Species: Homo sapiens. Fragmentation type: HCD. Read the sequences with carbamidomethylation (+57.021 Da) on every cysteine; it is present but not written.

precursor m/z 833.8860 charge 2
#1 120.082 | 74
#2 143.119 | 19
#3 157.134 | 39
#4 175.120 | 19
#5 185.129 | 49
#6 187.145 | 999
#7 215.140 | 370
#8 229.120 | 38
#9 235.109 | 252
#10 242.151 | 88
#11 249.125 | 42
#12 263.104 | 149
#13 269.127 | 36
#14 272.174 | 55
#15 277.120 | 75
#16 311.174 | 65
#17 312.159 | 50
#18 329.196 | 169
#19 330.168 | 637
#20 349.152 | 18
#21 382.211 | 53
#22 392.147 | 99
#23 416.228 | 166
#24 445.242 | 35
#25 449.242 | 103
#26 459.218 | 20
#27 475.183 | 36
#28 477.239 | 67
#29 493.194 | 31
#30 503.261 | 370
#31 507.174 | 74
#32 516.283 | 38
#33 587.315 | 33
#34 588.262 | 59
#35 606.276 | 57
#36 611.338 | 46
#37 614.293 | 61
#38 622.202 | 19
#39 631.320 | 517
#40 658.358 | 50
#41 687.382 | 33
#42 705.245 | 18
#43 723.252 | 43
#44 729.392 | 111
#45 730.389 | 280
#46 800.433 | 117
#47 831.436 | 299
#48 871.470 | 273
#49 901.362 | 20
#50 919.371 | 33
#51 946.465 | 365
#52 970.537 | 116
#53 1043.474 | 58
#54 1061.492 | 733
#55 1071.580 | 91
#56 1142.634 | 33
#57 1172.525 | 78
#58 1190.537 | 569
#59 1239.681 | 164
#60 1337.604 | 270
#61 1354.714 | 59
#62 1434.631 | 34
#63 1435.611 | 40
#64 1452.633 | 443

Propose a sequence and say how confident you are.
TLDFEDDTVQSSGPR
Confidence: 0.99
Not ruled out: none

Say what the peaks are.
187.145 a2; 1061.492 y10; 330.168 b3; 1190.537 y11; 631.320 y6; 1452.633 y13; 503.261 y5; 215.140 b2; 946.465 y9; 831.436 y8; 730.389 y7; 1337.604 y12; 235.109 int(DF-CO); 329.196 y3; 416.228 y4; 263.104 int(DF); 449.242 a4; 392.147 int(DFE); 1172.525 y11-H2O; 277.120 int(FE); 120.082 F immonium; 507.174 int(DFED); 477.239 b4; 614.293 y6-NH3; 1043.474 y10-H2O; 606.276 b5; 272.174 y2; 312.159 b3-H2O; 249.125 int(FE-CO); 1435.611 y13-NH3; 229.120 int(LD); 1434.631 y13-H2O; 919.371 b8-H2O; 175.120 y1

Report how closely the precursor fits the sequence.
Theoretical m/z = 833.8814, thus error = +5.5 ppm.

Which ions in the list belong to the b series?
b2, b3, b4 and b5.